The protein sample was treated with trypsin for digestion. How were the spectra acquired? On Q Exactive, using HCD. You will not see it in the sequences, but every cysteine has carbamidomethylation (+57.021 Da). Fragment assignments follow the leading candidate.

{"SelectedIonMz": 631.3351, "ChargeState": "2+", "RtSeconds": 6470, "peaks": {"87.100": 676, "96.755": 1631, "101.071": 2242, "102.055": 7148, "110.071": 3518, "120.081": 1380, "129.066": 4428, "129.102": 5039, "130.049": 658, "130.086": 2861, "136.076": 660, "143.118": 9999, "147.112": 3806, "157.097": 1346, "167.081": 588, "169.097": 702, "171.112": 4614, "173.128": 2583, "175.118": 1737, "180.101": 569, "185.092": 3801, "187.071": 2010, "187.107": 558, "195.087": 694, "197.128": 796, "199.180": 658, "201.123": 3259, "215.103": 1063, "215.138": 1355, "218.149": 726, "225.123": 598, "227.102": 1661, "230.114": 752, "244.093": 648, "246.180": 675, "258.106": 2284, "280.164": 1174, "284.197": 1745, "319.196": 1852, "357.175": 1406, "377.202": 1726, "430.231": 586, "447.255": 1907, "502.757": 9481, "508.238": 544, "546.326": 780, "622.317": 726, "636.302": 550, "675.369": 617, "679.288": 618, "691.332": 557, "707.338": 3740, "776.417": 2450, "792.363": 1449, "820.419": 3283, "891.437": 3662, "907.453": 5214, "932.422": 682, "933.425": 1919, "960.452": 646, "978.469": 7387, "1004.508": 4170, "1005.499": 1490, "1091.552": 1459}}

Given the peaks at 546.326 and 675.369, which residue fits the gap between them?
The interval measures 129.043 and matches glutamate (E), residue mass 129.043.

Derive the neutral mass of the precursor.
Result 1260.656 Da; calc: (m/z − 1.00728) × 2.

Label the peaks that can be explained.
147.11	y1 +K
218.15	y2 +A
319.20	y3 +T
447.26	y4 +Q
546.33	y5 +V
675.37	y6 +E
776.42	y7 +T
891.44	y8 +D
978.47	y9 +S
1091.55	y10 +I
171.11	b2 +GI
284.20	b3 +I
129.10	y1-H2O
130.09	y1-NH3
201.12	y2-NH3
430.23	y4-NH3
960.45	y9-H2O
143.12	a2
357.18	internal EVQ
101.07	imm(Q)
102.06	imm(E)

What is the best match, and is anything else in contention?
GIISDTEVQTAK - 0.99
Apparently also in the isolation window: AGEPSIAQMTEK, charge 2, m/z 631.31; its peaks: b2 129.07, b3 258.11, y3 377.20, y5 636.30, y6 707.34, y7 820.42, y8 907.45, y9 1004.51